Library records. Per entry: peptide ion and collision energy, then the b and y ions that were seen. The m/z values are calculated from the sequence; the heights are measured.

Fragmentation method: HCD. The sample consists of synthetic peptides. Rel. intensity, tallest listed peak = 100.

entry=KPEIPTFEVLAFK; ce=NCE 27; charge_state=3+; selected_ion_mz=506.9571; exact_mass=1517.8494
| m/z | int | label |
| :--- | :--- | :--- |
| 577.37 | 100 | y5 |
| 706.41 | 95 | y6 |
| 468.28 | 93 | b4 |
| 478.30 | 80 | y4 |
| 666.38 | 76 | b6 |
| 365.22 | 52 | y3 |
| 853.48 | 50 | y7 |
| 813.45 | 40 | b7 |
| 294.18 | 34 | y2 |
| 942.49 | 32 | b8 |
| 147.11 | 18 | y1 |
| 427.24 | 18 | y7++ |
| 471.75 | 13 | b8++ |
| 526.29 | 11 | y9++ |
| 289.19 | 10 | y5++ |
| 954.53 | 10 | y8 |
| 686.88 | 9 | b12++ |
| 1041.56 | 8 | b9 |
| 283.17 | 8 | b5++ |
| 333.69 | 6 | b6++ |
| 226.15 | 6 | b2 |
| 239.65 | 5 | y4++ |
| 521.28 | 5 | b9++ |
| 565.33 | 5 | b5 |
| 355.20 | 4 | b3 |
| 183.11 | 3 | y3++ |
| 577.83 | 2 | b10++ |
| 407.23 | 1 | b7++ |
| 1051.58 | 1 | y9 |

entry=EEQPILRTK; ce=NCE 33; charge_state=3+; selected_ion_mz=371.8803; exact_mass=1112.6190
| m/z | int | label |
| :--- | :--- | :--- |
| 517.35 | 100 | y4 |
| 630.43 | 58 | y5 |
| 364.24 | 40 | y6++ |
| 404.26 | 23 | y3 |
| 727.48 | 11 | y6 |
| 259.18 | 8 | y4++ |
| 315.72 | 7 | y5++ |
| 248.16 | 6 | y2 |
| 147.11 | 5 | y1 |
| 202.63 | 1 | y3++ |
| 259.09 | 1 | b2 |
| 387.15 | 1 | b3 |
| 484.20 | 1 | b4 |

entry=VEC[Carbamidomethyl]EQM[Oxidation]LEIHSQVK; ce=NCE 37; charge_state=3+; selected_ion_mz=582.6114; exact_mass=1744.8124
| m/z | int | label |
| :--- | :--- | :--- |
| 598.33 | 100 | y5 |
| 461.27 | 89 | y4 |
| 229.12 | 72 | b2 |
| 840.46 | 61 | y7 |
| 711.41 | 61 | y6 |
| 953.54 | 48 | y8 |
| 147.11 | 48 | y1 |
| 246.18 | 30 | y2 |
| 477.27 | 16 | y8++ |
| 374.24 | 14 | y3 |
| 299.67 | 14 | y5++ |
| 1100.58 | 14 | y9 |
| 550.79 | 13 | y9++ |
| 759.36 | 10 | y12++ |
| 679.34 | 9 | y11++ |
| 389.15 | 8 | b3 |
| 1228.64 | 5 | y10 |
| 420.73 | 4 | y7++ |
| 646.25 | 3 | b5 |
| 614.82 | 3 | y10++ |

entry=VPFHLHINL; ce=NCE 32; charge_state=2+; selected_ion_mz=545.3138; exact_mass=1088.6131
| m/z | int | label |
| :--- | :--- | :--- |
| 495.78 | 100 | y8++ |
| 496.29 | 71 | y4 |
| 731.40 | 48 | b6 |
| 746.43 | 47 | y6 |
| 246.14 | 41 | y2 |
| 893.50 | 39 | y7 |
| 197.13 | 28 | b2 |
| 479.77 | 26 | b8++ |
| 990.55 | 26 | y8 |
| 132.10 | 22 | y1 |
| 366.20 | 19 | b6++ |
| 844.48 | 17 | b7 |
| 359.23 | 16 | y3 |
| 594.34 | 14 | b5 |
| 609.37 | 14 | y5 |
| 373.72 | 14 | y6++ |
| 481.26 | 13 | b4 |
| 447.25 | 9 | y7++ |
| 422.75 | 6 | b7++ |
| 344.20 | 5 | b3 |

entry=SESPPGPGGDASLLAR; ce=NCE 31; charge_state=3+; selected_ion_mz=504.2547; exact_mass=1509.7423
| m/z | int | label |
| :--- | :--- | :--- |
| 559.36 | 100 | y5 |
| 359.24 | 94 | y3 |
| 246.16 | 81 | y2 |
| 175.12 | 58 | y1 |
| 472.32 | 55 | y4 |
| 630.39 | 36 | y6 |
| 859.46 | 24 | y9 |
| 478.76 | 18 | y10++ |
| 217.08 | 15 | b2 |
| 802.44 | 12 | y8 |
| 604.33 | 12 | y13++ |
| 555.80 | 9 | y12++ |
| 745.42 | 7 | y7 |
| 236.67 | 6 | y4++ |
| 1110.59 | 5 | y12 |
| 401.17 | 5 | b4 |
| 507.27 | 4 | y11++ |
| 304.11 | 3 | b3 |

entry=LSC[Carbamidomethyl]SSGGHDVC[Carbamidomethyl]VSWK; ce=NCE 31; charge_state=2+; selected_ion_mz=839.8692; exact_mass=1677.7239
| m/z | int | label |
| :--- | :--- | :--- |
| 420.22 | 100 | y3 |
| 739.81 | 79 | y13++ |
| 783.33 | 77 | y14++ |
| 333.19 | 65 | y2 |
| 147.11 | 58 | y1 |
| 1144.52 | 51 | y10 |
| 1318.58 | 47 | y12 |
| 679.32 | 47 | y5 |
| 1231.55 | 44 | y11 |
| 901.35 | 37 | b9 |
| 893.42 | 36 | y7 |
| 778.39 | 33 | y6 |
| 1000.42 | 33 | b10 |
| 659.80 | 33 | y12++ |
| 616.28 | 32 | y11++ |
| 1030.48 | 25 | y8 |
| 1160.45 | 24 | b11 |
| 1346.55 | 24 | b13 |
| 1259.51 | 24 | b12 |
| 1087.50 | 24 | y9 |
| 201.12 | 23 | b2 |
| 786.32 | 21 | b8 |
| 519.29 | 21 | y4 |
| 1478.62 | 9 | y13 |
| 580.73 | 8 | b11++ |
| 361.15 | 8 | b3 |
| 572.76 | 8 | y10++ |
| 535.22 | 6 | b5 |
| 515.74 | 6 | y8++ |
| 544.25 | 5 | y9++ |
| 1532.63 | 4 | b14 |
| 448.19 | 4 | b4 |

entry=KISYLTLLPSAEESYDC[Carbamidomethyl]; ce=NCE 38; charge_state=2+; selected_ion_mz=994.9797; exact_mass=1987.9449
| m/z | int | label |
| :--- | :--- | :--- |
| 294.08 | 100 | y2 |
| 179.05 | 86 | y1 |
| 932.58 | 21 | b8 |
| 819.50 | 20 | b7 |
| 605.37 | 13 | b5 |
| 457.14 | 12 | y3 |
| 242.19 | 10 | b2 |
| 706.41 | 9 | b6 |
| 329.22 | 8 | b3 |
| 492.28 | 6 | b4 |
| 1057.38 | 6 | y9 |
| 544.17 | 4 | y4 |
| 1187.70 | 2 | b11 |
| 1116.67 | 2 | b10 |
| 673.21 | 1 | y5 |

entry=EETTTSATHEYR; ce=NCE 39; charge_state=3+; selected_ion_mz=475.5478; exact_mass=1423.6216
| m/z | int | label |
| :--- | :--- | :--- |
| 604.28 | 100 | y4 |
| 338.18 | 88 | y2 |
| 302.65 | 84 | y4++ |
| 863.40 | 81 | y7 |
| 467.22 | 78 | y3 |
| 705.33 | 64 | y5 |
| 175.12 | 62 | y1 |
| 432.20 | 62 | y7++ |
| 776.37 | 59 | y6 |
| 482.73 | 49 | y8++ |
| 353.17 | 46 | y5++ |
| 964.45 | 37 | y8 |
| 388.69 | 33 | y6++ |
| 259.09 | 21 | b2 |
| 533.25 | 14 | y9++ |

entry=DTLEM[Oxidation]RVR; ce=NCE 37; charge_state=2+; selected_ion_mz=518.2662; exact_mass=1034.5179
| m/z | int | label |
| :--- | :--- | :--- |
| 175.12 | 100 | y1 |
| 460.75 | 79 | y7++ |
| 217.08 | 63 | b2 |
| 289.17 | 38 | y4++ |
| 274.19 | 24 | y2 |
| 330.17 | 10 | b3 |
| 459.21 | 9 | b4 |
| 410.23 | 8 | y6++ |
| 430.29 | 7 | y3 |
| 762.35 | 6 | b6 |
| 706.37 | 4 | y5 |
| 431.21 | 3 | b7++ |
| 353.69 | 3 | y5++ |
| 577.32 | 3 | y4 |
| 861.41 | 2 | b7 |
| 819.45 | 1 | y6 |

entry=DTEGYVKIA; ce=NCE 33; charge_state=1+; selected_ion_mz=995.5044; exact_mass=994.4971
| m/z | int | label |
| :--- | :--- | :--- |
| 403.15 | 100 | b4 |
| 566.21 | 91 | b5 |
| 331.23 | 70 | y3 |
| 906.46 | 42 | b8 |
| 665.28 | 31 | b6 |
| 217.08 | 28 | b2 |
| 430.30 | 16 | y4 |
| 346.12 | 15 | b3 |
| 203.14 | 7 | y2 |
| 793.37 | 5 | b7 |
| 650.39 | 5 | y6 |
| 880.48 | 3 | y8 |
| 593.37 | 3 | y5 |
| 779.43 | 2 | y7 |

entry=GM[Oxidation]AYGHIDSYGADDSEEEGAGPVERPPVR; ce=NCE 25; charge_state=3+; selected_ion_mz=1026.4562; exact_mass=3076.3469
| m/z | int | label |
| :--- | :--- | :--- |
| 1166.52 | 100 | y22++ |
| 1320.10 | 59 | y25++ |
| 1223.06 | 59 | y23++ |
| 1109.01 | 50 | y21++ |
| 804.90 | 43 | y15++ |
| 983.96 | 36 | y19++ |
| 1291.59 | 31 | y24++ |
| 746.33 | 31 | b7 |
| 862.42 | 27 | y16++ |
| 567.82 | 26 | y11++ |
| 312.70 | 23 | y5++ |
| 633.24 | 23 | b6 |
| 276.10 | 15 | b3 |
| 1065.49 | 13 | y20++ |
| 696.87 | 12 | y13++ |
| 1401.63 | 12 | y26++ |
| 175.12 | 12 | y1 |
| 1437.15 | 11 | y27++ |
| 503.79 | 10 | y9++ |
| 475.28 | 10 | y8++ |
| 1469.56 | 9 | b14 |
| 1354.54 | 9 | b13 |
| 1111.45 | 8 | b10 |
| 205.06 | 8 | b2 |
| 632.34 | 7 | y12++ |
| 468.29 | 7 | y4 |
| 1305.54 | 6 | b25++ |
| 1452.12 | 6 | b28++ |
| 439.16 | 5 | b4 |

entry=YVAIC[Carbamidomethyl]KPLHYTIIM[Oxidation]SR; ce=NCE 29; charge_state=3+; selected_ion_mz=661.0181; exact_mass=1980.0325
| m/z | int | label |
| :--- | :--- | :--- |
| 859.96 | 100 | y14++ |
| 860.45 | 69 | b14++ |
| 263.14 | 39 | b2 |
| 767.90 | 39 | y12++ |
| 824.44 | 25 | y13++ |
| 334.18 | 24 | b3 |
| 736.40 | 23 | y6 |
| 1246.66 | 18 | y10 |
| 899.47 | 17 | y7 |
| 623.83 | 16 | y10++ |
| 687.88 | 12 | y11++ |
| 635.35 | 7 | y5 |
| 518.77 | 7 | y8++ |
| 909.49 | 6 | y15++ |
| 522.27 | 6 | y4 |
| 1036.52 | 5 | y8 |
| 541.79 | 4 | b9++ |
| 175.12 | 3 | y1 |
| 447.26 | 3 | b4 |
| 409.19 | 2 | y3 |
| 623.33 | 2 | b10++ |
| 1149.61 | 1 | y9 |
| 1082.58 | 1 | b9 |
| 673.85 | 1 | b11++ |
| 262.15 | 1 | y2 |
| 450.24 | 1 | y7++ |
| 575.31 | 1 | y9++ |
| 1374.76 | 1 | y11 |

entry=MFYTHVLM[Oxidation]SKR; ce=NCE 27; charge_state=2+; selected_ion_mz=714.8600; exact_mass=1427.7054
| m/z | int | label |
| :--- | :--- | :--- |
| 886.49 | 100 | y7 |
| 575.81 | 95 | y9++ |
| 279.12 | 65 | b2 |
| 650.37 | 56 | y5 |
| 494.27 | 55 | y8++ |
| 175.12 | 55 | y1 |
| 779.35 | 47 | b6 |
| 443.75 | 45 | y7++ |
| 749.43 | 45 | y6 |
| 649.34 | 33 | y10++ |
| 1150.60 | 32 | y9 |
| 987.54 | 28 | y8 |
| 537.28 | 24 | y4 |
| 543.23 | 21 | b4 |
| 442.18 | 21 | b3 |
| 680.29 | 19 | b5 |

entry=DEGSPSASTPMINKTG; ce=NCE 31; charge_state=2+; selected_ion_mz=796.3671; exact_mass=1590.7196
| m/z | int | label |
| :--- | :--- | :--- |
| 245.08 | 100 | b2 |
| 760.40 | 99 | y7 |
| 1203.60 | 93 | y12 |
| 302.10 | 86 | b3 |
| 602.31 | 80 | y12++ |
| 389.13 | 56 | b4 |
| 419.22 | 49 | y4 |
| 948.48 | 26 | y9 |
| 305.18 | 25 | y3 |
| 1106.55 | 22 | y11 |
| 861.45 | 19 | y8 |
| 532.31 | 17 | y5 |
| 1019.52 | 16 | y10 |
| 832.33 | 7 | b9 |
| 644.25 | 6 | b7 |
| 177.09 | 5 | y2 |
| 645.82 | 5 | y13++ |
| 663.35 | 5 | y6 |
| 1347.66 | 4 | y14 |